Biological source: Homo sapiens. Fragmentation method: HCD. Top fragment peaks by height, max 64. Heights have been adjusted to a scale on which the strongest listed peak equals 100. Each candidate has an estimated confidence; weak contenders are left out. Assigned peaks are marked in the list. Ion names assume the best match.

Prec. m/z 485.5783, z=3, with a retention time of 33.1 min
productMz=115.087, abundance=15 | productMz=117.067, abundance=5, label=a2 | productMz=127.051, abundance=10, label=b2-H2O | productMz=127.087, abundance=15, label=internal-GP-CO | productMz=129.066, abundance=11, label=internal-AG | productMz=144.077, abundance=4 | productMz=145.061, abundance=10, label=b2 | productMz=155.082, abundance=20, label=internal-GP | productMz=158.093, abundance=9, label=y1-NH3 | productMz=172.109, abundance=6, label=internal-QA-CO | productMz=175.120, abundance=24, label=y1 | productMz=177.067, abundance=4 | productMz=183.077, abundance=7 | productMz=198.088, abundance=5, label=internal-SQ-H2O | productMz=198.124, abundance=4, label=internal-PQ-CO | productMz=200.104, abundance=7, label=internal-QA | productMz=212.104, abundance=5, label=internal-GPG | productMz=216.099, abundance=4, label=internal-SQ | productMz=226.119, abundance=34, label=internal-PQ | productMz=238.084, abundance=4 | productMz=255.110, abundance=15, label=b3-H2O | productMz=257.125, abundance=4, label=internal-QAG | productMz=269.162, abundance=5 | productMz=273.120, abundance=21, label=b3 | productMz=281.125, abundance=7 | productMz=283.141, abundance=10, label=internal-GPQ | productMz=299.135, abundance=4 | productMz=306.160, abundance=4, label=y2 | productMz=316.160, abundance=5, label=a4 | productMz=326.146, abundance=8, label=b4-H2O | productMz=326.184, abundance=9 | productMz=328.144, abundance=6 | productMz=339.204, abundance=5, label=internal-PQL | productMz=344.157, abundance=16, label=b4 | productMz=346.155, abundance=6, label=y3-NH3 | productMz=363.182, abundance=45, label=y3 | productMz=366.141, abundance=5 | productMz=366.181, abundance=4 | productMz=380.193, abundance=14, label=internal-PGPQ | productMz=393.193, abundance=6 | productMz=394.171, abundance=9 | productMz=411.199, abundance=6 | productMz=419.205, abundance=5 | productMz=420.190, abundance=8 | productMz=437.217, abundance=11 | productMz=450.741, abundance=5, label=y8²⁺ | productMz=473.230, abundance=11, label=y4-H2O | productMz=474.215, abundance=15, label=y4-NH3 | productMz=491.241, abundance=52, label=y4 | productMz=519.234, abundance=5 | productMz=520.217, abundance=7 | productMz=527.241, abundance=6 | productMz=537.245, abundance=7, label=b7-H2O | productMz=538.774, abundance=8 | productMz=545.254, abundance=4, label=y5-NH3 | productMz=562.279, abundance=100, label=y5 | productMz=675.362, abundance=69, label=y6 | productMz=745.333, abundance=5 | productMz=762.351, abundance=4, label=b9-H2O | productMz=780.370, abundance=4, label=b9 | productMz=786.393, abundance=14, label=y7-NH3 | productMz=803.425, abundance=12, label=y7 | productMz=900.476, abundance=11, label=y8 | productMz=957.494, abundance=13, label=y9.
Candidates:
1) GSQAGPGPQLAQGMR: 99%
Chemical formula: C59H99N21O20S; Precursor error: +2.4 ppm; Intensity explained: 81%; Bond coverage: 12 of 14; Source protein: Dynein axonemal assembly factor 8 (DNAAF8, Q8IYS4); Residues: 355-369; Taxon: Homo sapiens; Precursor neutral mass: 1453.713 Da